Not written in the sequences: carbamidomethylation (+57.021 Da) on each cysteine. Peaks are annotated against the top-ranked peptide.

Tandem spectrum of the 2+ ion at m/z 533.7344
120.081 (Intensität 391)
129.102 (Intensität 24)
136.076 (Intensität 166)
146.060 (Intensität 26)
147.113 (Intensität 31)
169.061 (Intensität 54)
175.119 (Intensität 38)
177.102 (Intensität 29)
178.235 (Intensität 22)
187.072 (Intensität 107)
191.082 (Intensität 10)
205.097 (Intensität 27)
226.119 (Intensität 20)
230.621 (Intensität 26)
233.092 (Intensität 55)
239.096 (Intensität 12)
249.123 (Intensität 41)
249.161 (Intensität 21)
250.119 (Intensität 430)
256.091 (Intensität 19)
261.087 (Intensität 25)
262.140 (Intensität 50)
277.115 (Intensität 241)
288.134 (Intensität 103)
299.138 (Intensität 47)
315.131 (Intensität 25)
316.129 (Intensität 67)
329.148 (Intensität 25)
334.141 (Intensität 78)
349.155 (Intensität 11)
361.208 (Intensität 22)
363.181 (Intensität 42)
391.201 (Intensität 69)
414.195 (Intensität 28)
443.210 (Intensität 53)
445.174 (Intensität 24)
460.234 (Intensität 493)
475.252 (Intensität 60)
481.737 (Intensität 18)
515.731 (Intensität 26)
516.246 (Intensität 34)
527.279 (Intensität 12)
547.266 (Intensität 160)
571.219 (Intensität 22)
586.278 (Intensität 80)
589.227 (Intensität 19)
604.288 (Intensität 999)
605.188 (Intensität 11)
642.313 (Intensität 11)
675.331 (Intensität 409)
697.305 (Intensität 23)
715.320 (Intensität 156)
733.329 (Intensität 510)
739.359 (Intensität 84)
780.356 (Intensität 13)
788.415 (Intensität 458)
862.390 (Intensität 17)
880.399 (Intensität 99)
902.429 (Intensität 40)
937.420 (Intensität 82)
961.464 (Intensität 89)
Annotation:
mz,ion
175.12,y1 +R
363.18,y3 +GM
460.23,y4 +P
547.27,y5 +S
604.29,y6 +G
733.33,y7 +E
880.40,y8 +F
937.42,y9 +G
187.07,b2 +EG
334.14,b3 +F
443.21,y4-NH3
586.28,y6-H2O
715.32,y7-H2O
862.39,y8-H2O
169.06,b2-H2O
316.13,b3-H2O
445.17,b4-H2O
589.23,b6-H2O
177.10,GF-CO internal
205.10,GF internal
120.08,imm(F)
Call: EGFEGSPGMR (high)
Modified residues: none
Molecular formula: C44H67N13O16S
Theoretical neutral mass: 1065.4549 Da
Mass error: -0.7 ppm
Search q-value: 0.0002
Protein's organism: Trichoplusia ni
Observed mass: 1065.454 Da
Residues the ladder does not order: G8-M9

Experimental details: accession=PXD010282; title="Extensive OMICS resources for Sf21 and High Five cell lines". Organisms in this study: Spodoptera frugiperda and Trichoplusia ni. Sample details: strain: High Five; material: cells; extract: tryptic peptides, high pH reversed-phase prefractionated; method: MaxQuant Andromeda peak list, HCD FTMS. The protease used was trypsin. Fragment m/z values are singly charged equivalents where a charge could be assigned, and as recorded otherwise.